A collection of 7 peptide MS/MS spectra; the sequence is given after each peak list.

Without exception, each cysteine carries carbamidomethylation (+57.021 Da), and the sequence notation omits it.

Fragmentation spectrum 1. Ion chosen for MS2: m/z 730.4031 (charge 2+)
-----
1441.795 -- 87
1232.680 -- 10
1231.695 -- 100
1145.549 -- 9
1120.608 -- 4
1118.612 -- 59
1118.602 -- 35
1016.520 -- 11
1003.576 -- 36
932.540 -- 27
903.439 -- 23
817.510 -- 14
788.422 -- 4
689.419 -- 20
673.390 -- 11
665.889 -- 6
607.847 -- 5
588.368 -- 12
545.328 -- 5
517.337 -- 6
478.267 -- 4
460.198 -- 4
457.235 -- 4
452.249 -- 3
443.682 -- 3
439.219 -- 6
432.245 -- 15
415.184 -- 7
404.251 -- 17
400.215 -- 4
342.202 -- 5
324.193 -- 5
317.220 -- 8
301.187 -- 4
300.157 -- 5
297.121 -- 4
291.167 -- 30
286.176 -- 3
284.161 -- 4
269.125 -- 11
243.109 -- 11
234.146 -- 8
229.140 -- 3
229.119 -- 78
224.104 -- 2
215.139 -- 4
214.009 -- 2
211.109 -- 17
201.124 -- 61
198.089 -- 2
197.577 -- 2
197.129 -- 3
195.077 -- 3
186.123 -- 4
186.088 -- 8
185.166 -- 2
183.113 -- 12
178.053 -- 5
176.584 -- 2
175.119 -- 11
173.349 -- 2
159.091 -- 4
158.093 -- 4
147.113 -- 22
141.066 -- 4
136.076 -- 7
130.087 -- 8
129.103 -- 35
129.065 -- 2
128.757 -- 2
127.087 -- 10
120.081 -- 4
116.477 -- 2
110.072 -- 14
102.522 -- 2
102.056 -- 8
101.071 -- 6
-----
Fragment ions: 147.113 y1 +K, 234.146 y2 +S, 291.167 y3 +G, 404.251 y4 +L, 517.337 y5 +L, 588.368 y6 +A, 689.419 y7 +T, 817.510 y8 +K, 932.540 y9 +D, 1003.576 y10 +A, 1118.602 y11 +D, 1231.695 y12 +I, 665.889 y13 2+ +V, 229.119 b2 +EV, 342.202 b3 +I, 457.235 b4 +D, 129.103 y1-H2O, 130.087 y1-NH3, 211.109 b2-H2O, 324.193 b3-H2O, 439.219 b4-H2O, 102.056 a1, 201.124 a2, 286.176 TAL internal, 300.157 IDA internal, 301.187 KTA internal, 415.184 IDAD internal
ID: EVIDADKTALLGSK (prob. 99%)
Theoretical neutral mass: 1458.7930 Da
Intensity explained: 57%
Backbone bonds with an ion: 13 of 13
Source protein: Mannose-6-phosphate isomerase (manA, A0A7H8UIN6)
Neutral mass: 1458.792 Da
Stretches of unproven order: none

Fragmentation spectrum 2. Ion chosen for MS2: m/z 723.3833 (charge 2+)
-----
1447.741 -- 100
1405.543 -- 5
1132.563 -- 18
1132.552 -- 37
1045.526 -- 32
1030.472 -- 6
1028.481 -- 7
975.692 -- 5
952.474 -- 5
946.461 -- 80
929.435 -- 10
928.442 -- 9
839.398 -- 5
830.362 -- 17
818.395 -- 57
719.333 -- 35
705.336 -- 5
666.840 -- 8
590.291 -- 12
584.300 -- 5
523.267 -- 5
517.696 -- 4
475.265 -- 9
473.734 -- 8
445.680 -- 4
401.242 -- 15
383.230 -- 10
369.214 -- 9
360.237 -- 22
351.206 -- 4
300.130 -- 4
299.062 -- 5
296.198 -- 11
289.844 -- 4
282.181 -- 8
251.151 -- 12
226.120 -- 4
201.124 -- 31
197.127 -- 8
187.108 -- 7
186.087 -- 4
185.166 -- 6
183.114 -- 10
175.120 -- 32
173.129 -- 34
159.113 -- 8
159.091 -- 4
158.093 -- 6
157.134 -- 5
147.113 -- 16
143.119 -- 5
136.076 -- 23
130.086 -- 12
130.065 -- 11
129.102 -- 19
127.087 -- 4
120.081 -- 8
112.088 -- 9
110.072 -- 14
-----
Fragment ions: 175.120 y1 +R, 360.237 y3 +GK, 475.265 y4 +D, 590.291 y5 +D, 719.333 y6 +E, 818.395 y7 +V, 946.461 y8 +Q, 473.734 y8 2+, 1045.526 y9 +V, 523.267 y9 2+, 1132.563 y10 +S, 666.840 y12 2+ +SI, 201.124 b2 +LS, 401.242 b4 +IS, 158.093 y1-NH3, 928.442 y8-H2O, 929.435 y8-NH3, 183.114 b2-H2O, 296.198 b3-H2O, 383.230 b4-H2O, 173.129 a2, 159.113 SV-CO internal, 187.108 SV internal, 112.088 R-NH3 immonium
ID: LSISVQVEDDGKR (prob. 99%)
Theoretical neutral mass: 1444.7522 Da
Intensity explained: 55%
Backbone bonds with an ion: 11 of 12
Neutral mass: 1444.752 Da
Stretches of unproven order: G11-K12

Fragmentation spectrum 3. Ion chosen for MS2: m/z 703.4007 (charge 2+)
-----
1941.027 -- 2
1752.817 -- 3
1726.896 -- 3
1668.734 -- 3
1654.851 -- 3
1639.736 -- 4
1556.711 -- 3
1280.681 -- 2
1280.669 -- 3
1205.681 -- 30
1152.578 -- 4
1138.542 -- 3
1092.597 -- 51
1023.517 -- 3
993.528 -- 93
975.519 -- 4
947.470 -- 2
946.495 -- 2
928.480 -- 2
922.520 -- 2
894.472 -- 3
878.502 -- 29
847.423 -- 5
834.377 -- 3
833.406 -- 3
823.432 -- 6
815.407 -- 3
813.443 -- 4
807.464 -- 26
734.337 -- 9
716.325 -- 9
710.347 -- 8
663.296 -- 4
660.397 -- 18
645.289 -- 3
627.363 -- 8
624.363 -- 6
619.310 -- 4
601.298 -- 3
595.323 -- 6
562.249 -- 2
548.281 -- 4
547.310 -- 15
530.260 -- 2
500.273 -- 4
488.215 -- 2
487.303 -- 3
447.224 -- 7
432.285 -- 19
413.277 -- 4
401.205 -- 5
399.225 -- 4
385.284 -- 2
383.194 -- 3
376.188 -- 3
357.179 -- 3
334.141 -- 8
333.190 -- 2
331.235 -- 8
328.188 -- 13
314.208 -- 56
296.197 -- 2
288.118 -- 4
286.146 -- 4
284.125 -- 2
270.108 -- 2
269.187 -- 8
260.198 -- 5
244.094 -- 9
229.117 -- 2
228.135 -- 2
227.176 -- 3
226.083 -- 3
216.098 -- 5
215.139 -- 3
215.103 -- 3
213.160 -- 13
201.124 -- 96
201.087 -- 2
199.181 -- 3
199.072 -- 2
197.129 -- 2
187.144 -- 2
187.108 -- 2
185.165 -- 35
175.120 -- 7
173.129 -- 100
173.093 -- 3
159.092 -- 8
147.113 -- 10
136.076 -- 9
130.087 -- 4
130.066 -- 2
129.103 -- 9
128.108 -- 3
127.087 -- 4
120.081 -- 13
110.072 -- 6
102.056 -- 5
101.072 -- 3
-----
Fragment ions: 147.113 y1 +K, 260.198 y2 +I, 331.235 y3 +A, 432.285 y4 +T, 547.310 y5 +D, 660.397 y6 +L, 807.464 y7 +F, 878.502 y8 +A, 993.528 y9 +D, 1092.597 y10 +V, 1205.681 y11 +L, 201.124 b2 +SI, 314.208 b3 +L, 413.277 b4 +V, 129.103 y1-H2O, 130.087 y1-NH3, 975.519 y9-H2O, 296.197 b3-H2O, 173.129 a2, 385.284 a4, 173.093 TA internal, 185.165 LV-CO internal, 187.108 VD-CO internal, 199.181 IL-CO internal, 213.160 LV internal, 215.103 VD internal, 227.176 IL internal, 229.117 LD internal, 270.108 DTA-H2O internal, 288.118 DTA internal, 328.188 LVD internal, 334.141 DAF internal, 376.188 FLD internal, 399.225 LVDA internal, 401.205 LDTA internal, 447.224 DAFL internal, 120.081 F immonium
ID: SILVDAFLDTAIK (prob. 99%)
Theoretical neutral mass: 1404.7864 Da
Intensity explained: 74%
Backbone bonds with an ion: 11 of 12
Source protein: Cytosine-specific methyltransferase (HWQ14_02120, A0A7H8UAQ8)
Neutral mass: 1404.787 Da
Stretches of unproven order: S1-I2

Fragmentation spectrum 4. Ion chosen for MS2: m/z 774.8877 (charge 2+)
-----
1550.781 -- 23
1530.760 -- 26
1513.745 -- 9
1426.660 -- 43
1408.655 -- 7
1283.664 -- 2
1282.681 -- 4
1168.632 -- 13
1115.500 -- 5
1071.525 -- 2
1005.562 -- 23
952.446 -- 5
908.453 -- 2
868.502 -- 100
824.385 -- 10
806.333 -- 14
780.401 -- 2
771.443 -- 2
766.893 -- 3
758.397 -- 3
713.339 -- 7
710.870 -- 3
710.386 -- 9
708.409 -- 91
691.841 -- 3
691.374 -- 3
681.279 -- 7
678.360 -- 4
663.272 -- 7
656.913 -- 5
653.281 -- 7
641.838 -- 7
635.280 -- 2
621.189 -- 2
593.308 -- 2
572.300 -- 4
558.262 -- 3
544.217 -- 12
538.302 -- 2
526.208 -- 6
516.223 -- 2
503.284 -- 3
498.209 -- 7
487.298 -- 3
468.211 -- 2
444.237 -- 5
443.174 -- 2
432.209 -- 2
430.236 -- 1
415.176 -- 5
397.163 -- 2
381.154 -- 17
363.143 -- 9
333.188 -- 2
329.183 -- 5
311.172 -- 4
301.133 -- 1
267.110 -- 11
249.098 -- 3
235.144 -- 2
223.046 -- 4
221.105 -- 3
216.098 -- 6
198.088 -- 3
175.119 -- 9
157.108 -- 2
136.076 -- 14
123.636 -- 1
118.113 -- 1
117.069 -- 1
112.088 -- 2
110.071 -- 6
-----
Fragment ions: 175.119 y1 +R, 487.298 y5, 771.443 y8 +NAV, 868.502 y9 +P, 1005.562 y10 +H, 503.284 y10 2+, 1168.632 y11 +Y, 1282.681 y12 +N, 641.838 y12 2+, 267.110 b2 +EH, 381.154 b3 +N, 544.217 b4 +Y, 681.279 b5 +H, 157.108 y1-H2O, 249.098 b2-H2O, 363.143 b3-H2O, 526.208 b4-H2O, 663.272 b5-H2O, 1115.500 b10-H2O, 558.262 b10-H2O 2+, 516.223 a4, 653.281 a5, 301.133 YH internal, 415.176 HNY internal, 110.071 H immonium, 112.088 R-NH3 immonium, 136.076 Y immonium
ID: EHNYHPNAVAAGLR (prob. 99%)
Theoretical neutral mass: 1547.7593 Da
Intensity explained: 45%
Backbone bonds with an ion: 7 of 13
Neutral mass: 1547.761 Da
Stretches of unproven order: E1-H2, N7-V9, A10-L13

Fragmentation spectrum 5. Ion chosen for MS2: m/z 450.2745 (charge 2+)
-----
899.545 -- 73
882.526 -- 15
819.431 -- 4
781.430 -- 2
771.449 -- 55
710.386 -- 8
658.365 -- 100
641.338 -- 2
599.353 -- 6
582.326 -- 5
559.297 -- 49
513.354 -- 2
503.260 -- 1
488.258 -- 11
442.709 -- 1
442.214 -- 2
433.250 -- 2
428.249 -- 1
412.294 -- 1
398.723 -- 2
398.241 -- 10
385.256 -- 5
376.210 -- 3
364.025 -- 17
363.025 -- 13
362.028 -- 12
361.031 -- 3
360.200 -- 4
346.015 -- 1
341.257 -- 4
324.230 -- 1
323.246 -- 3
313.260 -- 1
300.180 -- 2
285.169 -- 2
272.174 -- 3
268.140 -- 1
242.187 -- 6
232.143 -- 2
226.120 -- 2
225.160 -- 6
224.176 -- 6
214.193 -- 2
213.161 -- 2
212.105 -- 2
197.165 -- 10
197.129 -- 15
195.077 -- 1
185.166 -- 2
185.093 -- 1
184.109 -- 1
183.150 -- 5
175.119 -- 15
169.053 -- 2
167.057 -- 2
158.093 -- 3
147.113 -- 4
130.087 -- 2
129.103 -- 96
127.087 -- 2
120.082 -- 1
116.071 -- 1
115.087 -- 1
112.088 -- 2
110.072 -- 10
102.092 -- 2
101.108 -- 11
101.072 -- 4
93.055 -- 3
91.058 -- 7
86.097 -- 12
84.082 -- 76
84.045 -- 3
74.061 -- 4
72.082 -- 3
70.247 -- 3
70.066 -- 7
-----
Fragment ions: 175.119 y1 +R, 232.143 y2 +G, 360.200 y3 +Q, 488.258 y4 +Q, 559.297 y5 +A, 658.365 y6 +V, 771.449 y7 +L, 242.187 b2 +KL, 341.257 b3 +V, 412.294 b4 +A, 158.093 y1-NH3, 641.338 y6-NH3, 224.176 b2-H2O, 225.160 b2-NH3, 323.246 b3-H2O, 324.230 b3-NH3, 101.108 a1, 214.193 a2, 313.260 a3, 899.545 parent, 72.082 V immonium, 84.045 Q-NH3 immonium, 84.082 K-NH3 immonium, 86.097 L/I immonium, 101.072 Q immonium, 112.088 R-NH3 immonium
ID: KLVAQQGR (prob. 99%)
Theoretical neutral mass: 898.5348 Da
Intensity explained: 59%
Backbone bonds with an ion: 7 of 7
Source protein: Beta-galactosidase (lacZ, A0A7H8UJY5)
Neutral mass: 898.534 Da
Stretches of unproven order: none

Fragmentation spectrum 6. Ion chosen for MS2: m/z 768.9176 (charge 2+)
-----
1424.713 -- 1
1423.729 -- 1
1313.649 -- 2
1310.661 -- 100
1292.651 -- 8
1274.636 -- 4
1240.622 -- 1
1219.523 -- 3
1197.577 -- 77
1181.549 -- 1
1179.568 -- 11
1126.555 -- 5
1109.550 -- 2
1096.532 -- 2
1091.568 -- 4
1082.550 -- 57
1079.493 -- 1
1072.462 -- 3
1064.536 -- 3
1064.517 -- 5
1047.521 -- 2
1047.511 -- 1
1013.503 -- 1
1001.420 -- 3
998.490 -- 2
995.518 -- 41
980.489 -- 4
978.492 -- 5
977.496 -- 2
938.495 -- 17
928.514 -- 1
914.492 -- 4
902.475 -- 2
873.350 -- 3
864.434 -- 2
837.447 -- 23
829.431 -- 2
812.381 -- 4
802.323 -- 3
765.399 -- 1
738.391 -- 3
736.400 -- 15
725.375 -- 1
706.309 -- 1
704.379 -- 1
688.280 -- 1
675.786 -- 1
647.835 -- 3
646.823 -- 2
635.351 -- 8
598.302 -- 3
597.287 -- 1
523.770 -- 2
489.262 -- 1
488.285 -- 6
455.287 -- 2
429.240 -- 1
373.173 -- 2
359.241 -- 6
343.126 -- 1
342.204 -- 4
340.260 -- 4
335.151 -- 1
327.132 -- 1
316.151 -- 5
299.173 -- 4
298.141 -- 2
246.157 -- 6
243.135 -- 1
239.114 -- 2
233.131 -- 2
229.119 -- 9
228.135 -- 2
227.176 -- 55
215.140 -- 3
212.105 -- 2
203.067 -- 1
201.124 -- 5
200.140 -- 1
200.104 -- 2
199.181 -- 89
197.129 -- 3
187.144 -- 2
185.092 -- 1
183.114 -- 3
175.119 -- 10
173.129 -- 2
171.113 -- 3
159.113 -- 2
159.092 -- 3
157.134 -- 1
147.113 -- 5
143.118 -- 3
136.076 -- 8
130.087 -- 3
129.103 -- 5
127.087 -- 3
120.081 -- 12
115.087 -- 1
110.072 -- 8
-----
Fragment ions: 175.119 y1 +R, 246.157 y2 +A, 359.241 y3 +I, 488.285 y4 +E, 635.351 y5 +F, 736.400 y6 +T, 837.447 y7 +T, 938.495 y8 +T, 995.518 y9 +G, 1082.550 y10 +S, 1197.577 y11 +D, 1310.661 y12 +L, 227.176 b2 +II, 340.260 b3 +L, 455.287 b4 +D, 978.492 y9-NH3, 489.262 y9-H2O 2+, 1064.536 y10-H2O, 1179.568 y11-H2O, 1292.651 y12-H2O, 646.823 y12-H2O 2+, 199.181 a2, 201.124 LD-CO internal, 203.067 DS internal, 215.140 EI-CO internal, 229.119 LD internal, 243.135 EI internal, 298.141 LDS-H2O internal, 316.151 LDS internal, 342.204 ILD internal, 373.173 LDSG internal, 120.081 F immonium
ID: IILDSGTTTFEIAR (prob. 99%)
Theoretical neutral mass: 1535.8195 Da
Intensity explained: 78%
Backbone bonds with an ion: 12 of 13
Neutral mass: 1535.821 Da
Stretches of unproven order: none

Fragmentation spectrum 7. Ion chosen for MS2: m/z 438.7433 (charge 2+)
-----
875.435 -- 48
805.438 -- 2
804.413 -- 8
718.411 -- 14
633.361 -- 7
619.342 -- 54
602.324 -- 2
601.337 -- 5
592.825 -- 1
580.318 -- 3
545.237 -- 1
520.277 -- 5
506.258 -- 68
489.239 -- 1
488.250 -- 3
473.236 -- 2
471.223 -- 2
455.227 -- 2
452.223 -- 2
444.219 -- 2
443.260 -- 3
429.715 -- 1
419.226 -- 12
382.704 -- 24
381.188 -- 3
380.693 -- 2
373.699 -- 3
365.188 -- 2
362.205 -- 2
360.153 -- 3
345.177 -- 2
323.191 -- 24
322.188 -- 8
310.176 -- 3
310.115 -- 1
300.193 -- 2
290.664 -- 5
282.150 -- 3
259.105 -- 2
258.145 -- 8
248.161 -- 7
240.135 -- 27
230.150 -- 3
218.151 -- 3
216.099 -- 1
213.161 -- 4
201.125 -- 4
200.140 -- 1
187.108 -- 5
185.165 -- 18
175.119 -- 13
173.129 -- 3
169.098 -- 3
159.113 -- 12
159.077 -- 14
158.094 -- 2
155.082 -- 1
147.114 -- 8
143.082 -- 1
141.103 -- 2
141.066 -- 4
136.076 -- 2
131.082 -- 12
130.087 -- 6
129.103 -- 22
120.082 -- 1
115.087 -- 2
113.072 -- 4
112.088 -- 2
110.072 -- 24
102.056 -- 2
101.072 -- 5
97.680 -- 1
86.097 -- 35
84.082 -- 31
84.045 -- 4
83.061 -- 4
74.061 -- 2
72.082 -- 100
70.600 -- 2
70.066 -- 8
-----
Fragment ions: 147.114 y1 +K, 248.161 y2 +T, 362.205 y3 +N, 419.226 y4 +G, 506.258 y5 +S, 619.342 y6 +I, 310.176 y6 2+, 718.411 y7 +V, 805.438 y8 +S, 159.077 b2 +AS, 258.145 b3 +V, 129.103 y1-H2O, 130.087 y1-NH3, 345.177 y3-NH3, 488.250 y5-H2O, 601.337 y6-H2O, 141.066 b2-H2O, 240.135 b3-H2O, 131.082 a2, 230.150 a3, 159.113 SV-CO internal, 169.098 SV-H2O internal, 173.129 IS-CO internal, 185.165 VI-CO internal, 187.108 SV internal, 201.125 IS internal, 213.161 VI internal, 216.099 NT internal, 259.105 SGN internal, 300.193 SVI internal, 360.153 SGNT internal, 72.082 V immonium, 74.061 T immonium, 84.082 K-NH3 immonium, 86.097 L/I immonium
ID: ASVISGNTK (prob. 99%)
Theoretical neutral mass: 875.4712 Da
Intensity explained: 67%
Backbone bonds with an ion: 8 of 8
Source protein: Methionyl-tRNA formyltransferase (fmt, A0A7H8UD72)
Neutral mass: 875.472 Da
Stretches of unproven order: none

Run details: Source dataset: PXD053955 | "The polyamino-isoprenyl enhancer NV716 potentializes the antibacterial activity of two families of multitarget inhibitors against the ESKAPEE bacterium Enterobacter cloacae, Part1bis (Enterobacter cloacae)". The specimen is from Enterobacter cloacae. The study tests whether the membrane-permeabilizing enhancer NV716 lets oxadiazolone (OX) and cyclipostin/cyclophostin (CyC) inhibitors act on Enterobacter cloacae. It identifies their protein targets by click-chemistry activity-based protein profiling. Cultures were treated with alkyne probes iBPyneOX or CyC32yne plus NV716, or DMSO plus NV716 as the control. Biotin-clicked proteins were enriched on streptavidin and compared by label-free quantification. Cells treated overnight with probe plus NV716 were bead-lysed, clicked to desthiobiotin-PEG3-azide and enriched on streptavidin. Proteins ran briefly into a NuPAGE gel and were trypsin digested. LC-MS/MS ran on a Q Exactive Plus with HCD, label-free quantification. Proteolysis: trypsin. The measurements were made on Q Exactive Plus. These are deconvoluted peaks, so an ion of higher charge, the precursor included, can appear at its 1+ m/z.